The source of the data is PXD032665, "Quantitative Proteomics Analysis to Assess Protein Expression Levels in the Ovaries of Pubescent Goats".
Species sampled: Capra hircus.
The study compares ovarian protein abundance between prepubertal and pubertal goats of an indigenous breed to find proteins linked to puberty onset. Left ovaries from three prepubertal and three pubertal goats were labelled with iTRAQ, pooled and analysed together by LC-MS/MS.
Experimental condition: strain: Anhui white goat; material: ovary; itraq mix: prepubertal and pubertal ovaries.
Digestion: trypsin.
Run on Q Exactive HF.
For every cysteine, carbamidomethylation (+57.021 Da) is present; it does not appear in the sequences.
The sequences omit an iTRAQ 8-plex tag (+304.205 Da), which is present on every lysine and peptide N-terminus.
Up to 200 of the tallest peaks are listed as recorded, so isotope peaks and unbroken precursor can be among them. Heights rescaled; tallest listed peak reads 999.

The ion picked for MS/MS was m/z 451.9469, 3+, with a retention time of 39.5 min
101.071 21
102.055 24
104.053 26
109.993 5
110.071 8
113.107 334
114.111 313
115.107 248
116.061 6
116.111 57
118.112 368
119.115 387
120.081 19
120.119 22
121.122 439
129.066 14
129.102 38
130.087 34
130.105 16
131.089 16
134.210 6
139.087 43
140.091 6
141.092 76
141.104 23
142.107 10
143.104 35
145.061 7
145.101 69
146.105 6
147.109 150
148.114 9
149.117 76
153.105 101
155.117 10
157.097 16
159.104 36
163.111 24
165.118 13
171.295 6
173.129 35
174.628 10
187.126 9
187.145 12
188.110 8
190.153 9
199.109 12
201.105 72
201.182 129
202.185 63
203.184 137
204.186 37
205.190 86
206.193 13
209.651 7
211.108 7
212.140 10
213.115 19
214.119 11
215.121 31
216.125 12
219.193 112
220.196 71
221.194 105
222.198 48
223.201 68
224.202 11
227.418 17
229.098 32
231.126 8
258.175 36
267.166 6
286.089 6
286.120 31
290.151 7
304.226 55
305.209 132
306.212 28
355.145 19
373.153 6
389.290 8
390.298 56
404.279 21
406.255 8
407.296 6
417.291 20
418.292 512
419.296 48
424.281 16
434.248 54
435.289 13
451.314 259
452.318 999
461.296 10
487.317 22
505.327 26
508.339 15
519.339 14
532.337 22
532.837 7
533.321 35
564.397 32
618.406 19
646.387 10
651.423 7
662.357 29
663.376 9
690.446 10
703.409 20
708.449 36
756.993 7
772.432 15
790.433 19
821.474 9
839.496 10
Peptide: LPMGSIK [0.98]
Modifications: only the fixed ones
Formula: C47[13C]14H108N14[15N]2O15S
Monoisotopic mass: 1352.8311 Da
Matched intensity: 45%
Observed mass: 1352.819 Da
Stretches of unproven order: I6-K7
Fragment annotation: y2 +IK = 564.397; y3 +S = 651.423; y4 +G = 708.449; y5 +M = 839.496; b1 +L = 418.292; b3 +PM = 646.387; b4 +G = 703.409; b5 +S = 790.433; y4-18 = 690.446; y5-18 = 821.474; b5-18 = 772.432; a1 = 390.298; a3 = 618.406; int PMG = 286.120; int PMGS = 373.153; imm. M = 104.053; intact tag = 305.209; reporter ion = 113.107; reporter ion = 114.111; reporter ion = 115.107; reporter ion = 116.111; reporter ion = 118.112; reporter ion = 119.115; reporter ion = 120.119; reporter ion = 121.122; intact tag 13C = 306.212; b1 13C = 419.296